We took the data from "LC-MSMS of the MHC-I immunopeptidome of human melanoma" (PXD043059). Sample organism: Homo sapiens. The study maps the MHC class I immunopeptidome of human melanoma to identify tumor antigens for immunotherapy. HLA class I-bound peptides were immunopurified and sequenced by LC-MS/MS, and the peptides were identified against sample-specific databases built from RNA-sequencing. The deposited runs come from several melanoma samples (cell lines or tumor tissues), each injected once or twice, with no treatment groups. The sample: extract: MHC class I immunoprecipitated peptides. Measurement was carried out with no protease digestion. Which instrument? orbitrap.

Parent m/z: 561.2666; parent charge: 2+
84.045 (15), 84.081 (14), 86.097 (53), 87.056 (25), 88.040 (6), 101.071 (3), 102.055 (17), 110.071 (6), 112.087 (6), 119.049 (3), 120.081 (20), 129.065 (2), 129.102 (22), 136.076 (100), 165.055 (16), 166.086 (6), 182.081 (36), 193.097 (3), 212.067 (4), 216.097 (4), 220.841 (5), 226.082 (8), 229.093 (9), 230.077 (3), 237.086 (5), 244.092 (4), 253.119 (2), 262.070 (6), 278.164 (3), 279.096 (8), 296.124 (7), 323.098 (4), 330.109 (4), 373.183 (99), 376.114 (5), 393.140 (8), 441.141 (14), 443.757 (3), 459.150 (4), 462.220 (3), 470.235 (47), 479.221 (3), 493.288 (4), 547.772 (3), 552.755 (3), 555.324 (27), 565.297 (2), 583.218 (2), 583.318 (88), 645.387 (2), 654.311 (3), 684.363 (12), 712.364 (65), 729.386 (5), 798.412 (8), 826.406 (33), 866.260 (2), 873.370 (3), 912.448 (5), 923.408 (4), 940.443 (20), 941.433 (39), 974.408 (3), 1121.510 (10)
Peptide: RTDPLENNY (high, 99%)
Chemical formula: C47H72N14O18; Calculated mass: 1120.5149 Da; Precursor error: +3.3 ppm; Bond coverage: 6 of 8; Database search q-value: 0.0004; From protein: RNA-binding protein 26 (RBM26, Q5T8P6); Protein positions: 224-232; Taxon: Homo sapiens; Precursor neutral mass: 1120.519 Da; Stretches of unproven order: R1-D3
Fragment matches: 136.08 -> Y immonium; 373.18 -> b3; 583.32 -> b5; 712.36 -> b6; 86.10 -> L/I immonium; 470.24 -> b4; 182.08 -> y1; 826.41 -> b7; 555.32 -> a5; 87.06 -> N immonium; 940.44 -> b8; 102.06 -> E immonium; 84.05 -> E-H2O immonium; 684.36 -> a6; 229.09 -> NN internal; 226.08 -> EN-H2O internal; 279.10 -> y2-NH3; 393.14 -> y3-NH3; 798.41 -> a7; 296.12 -> y2; 112.09 -> R-NH3 immonium; 88.04 -> D immonium; 912.45 -> a8; 244.09 -> EN internal; 216.10 -> EN-CO internal; 552.76 -> precursor-NH3++